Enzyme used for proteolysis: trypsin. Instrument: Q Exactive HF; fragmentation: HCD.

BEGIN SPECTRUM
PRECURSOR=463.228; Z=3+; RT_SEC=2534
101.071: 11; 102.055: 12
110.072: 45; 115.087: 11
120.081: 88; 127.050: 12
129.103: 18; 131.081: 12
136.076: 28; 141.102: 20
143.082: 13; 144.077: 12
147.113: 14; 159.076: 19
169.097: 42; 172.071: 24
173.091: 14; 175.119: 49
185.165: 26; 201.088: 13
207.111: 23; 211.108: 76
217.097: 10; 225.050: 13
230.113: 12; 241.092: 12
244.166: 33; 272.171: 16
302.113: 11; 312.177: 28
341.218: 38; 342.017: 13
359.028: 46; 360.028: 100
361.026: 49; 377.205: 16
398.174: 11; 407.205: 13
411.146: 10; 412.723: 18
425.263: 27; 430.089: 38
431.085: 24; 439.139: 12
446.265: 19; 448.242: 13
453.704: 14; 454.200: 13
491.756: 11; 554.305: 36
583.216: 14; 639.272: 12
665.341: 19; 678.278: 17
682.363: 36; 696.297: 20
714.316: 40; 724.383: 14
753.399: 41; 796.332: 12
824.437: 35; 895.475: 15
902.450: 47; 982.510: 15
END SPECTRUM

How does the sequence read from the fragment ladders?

The 3+ precursor at m/z 463.228 corresponds to a neutral mass of 1386.662 Da.

Series: y; read from: C-terminus; start: water plus a proton (19.018):
y1 175.119: +156.101 = R
y2 312.177: +137.058 = H
y3 425.263: +113.086 = L/I
y4 554.305: +129.042 = E
y5 682.363: +128.058 = Q
y6 753.399: +71.036 = A
y7 824.437: +71.038 = A
y8 895.475: +71.038 = A
y9 982.510: +87.035 = S
End of the y ladder to MH+: 405.16 = unidentified residues

Combined: <gap 405.16>SAAAQELHR. These steps give only the mass of each gap. L = Leu or Ile.

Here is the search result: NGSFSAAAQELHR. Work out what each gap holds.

The gap of 405.16 is NGSF, calculated 405.165.
Whole peptide: calculated 1386.664 Da, measured 1386.662.

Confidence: 0.99
Assigned peaks:
immonium Q 101.071
immonium E 102.055
immonium H 110.072
immonium F 120.081
a2 144.077
b2 172.071
y1 175.119
SAA internal 230.113
b3-18 241.092
y2 312.177
y6(2+) 377.205
y7(2+) 412.723
y3 425.263
y8(2+) 448.242
y9(2+) 491.756
y4 554.305
y5-17 665.341
y5 682.363
y6 753.399
y7 824.437
y8 895.475
y9 982.510